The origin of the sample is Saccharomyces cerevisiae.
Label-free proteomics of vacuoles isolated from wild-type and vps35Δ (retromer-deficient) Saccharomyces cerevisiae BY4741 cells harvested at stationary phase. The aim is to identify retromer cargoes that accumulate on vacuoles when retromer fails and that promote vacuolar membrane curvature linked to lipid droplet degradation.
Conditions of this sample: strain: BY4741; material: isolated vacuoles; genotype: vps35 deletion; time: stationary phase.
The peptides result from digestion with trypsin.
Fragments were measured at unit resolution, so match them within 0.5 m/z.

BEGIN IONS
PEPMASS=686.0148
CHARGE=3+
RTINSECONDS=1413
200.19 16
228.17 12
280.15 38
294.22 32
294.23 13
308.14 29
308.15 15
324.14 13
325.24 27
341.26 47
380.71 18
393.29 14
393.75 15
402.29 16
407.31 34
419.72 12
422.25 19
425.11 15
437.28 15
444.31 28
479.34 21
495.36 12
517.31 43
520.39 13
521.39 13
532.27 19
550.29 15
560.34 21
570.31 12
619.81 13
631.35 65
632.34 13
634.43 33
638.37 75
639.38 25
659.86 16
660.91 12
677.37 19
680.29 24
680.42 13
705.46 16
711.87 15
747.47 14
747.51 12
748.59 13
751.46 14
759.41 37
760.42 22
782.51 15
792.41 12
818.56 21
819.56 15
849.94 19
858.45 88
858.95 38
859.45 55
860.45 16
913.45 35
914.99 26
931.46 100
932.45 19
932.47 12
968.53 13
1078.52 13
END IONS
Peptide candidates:
1. NILPPVLAC[+57.0215]FGDQNDQVR (99%)
Modifications: carbamidomethylation on C9; Elemental formula: C89H142N26O28S; Calculated mass: 2055.0208 Da; Matched intensity: 45%; Backbone bonds with an ion: 11 of 17; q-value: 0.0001; Protein match: Vacuole morphology and inheritance protein 14 (VAC14, Q06708); Location: 86-103
Explained peaks: 402.29: y3; 517.31: y4; 631.35: y5; 759.41: y6; 931.46: y8; 1078.52: y9; 619.81: y10^2; 711.87: y12^2; 858.45: y15^2; 914.99: y16^2; 228.17: b2; 341.26: b3; 634.43: b6; 747.47: b7; 818.56: b8; 913.45: y8-18; 200.19: a2; 680.29: prec-18^3; 632.34: y5 13C; 760.42: y6 13C; 819.56: b8 13C; 932.45: y8 13C